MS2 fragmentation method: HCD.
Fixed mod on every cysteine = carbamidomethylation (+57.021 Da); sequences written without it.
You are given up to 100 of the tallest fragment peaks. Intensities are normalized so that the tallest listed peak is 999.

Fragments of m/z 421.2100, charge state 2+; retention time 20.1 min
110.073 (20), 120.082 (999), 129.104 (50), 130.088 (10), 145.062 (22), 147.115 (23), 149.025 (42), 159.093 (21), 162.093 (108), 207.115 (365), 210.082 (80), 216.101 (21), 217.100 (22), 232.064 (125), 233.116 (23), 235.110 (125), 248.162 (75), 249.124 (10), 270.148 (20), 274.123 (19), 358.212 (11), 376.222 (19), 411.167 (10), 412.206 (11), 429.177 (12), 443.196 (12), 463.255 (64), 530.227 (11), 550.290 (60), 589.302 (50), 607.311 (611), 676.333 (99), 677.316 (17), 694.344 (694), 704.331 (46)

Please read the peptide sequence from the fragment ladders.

Precursor m/z = 421.2100, charge = 2+, neutral mass = 840.405 Da.

The y series goes from the C-terminus, and its starting value is water plus a proton (19.018):
y1 147.115: +128.097 = K
y2 248.162: +101.047 = T
y3 376.222: +128.060 = Q
y4 463.255: +87.033 = S
y5 550.290: +87.035 = S
y6 607.311: +57.021 = G
y7 694.344: +87.033 = S
Gap from the last y ion to MH+: 147.07 = F

The matching peptide is FSGSSQTK; 840.398 Da is its calculated mass.

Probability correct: 0.99
Peaks accounted for: Imm-F = 120.08, y7 = 694.34, y6 = 607.31, a2 = 207.12, b2 = 235.11, y7-H2O = 676.33, y2 = 248.16, y4 = 463.26, y5 = 550.29, y6-H2O = 589.30, y1-H2O = 129.10, y1 = 147.12, int SG = 145.06, b2-H2O = 217.10, int SQ = 216.10, y3 = 376.22, b3-H2O = 274.12, y7-NH3 = 677.32, prec-H2O++ = 412.21, y3-H2O = 358.21, y1-NH3 = 130.09